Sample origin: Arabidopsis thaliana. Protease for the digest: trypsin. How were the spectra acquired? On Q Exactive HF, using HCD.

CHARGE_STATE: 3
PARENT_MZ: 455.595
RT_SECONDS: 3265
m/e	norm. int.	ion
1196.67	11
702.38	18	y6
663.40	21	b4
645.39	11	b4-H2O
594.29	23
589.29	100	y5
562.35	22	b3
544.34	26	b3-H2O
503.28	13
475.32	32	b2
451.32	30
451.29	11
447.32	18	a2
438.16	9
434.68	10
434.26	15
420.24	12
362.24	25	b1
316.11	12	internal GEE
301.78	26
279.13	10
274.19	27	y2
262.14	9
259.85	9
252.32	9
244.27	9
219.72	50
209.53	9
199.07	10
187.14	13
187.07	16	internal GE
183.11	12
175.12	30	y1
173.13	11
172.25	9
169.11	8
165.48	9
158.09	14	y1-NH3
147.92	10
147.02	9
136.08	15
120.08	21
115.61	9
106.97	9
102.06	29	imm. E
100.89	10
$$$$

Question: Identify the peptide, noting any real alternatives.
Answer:
* (+304.21)-GLSTIGEEVR (confident, 99%)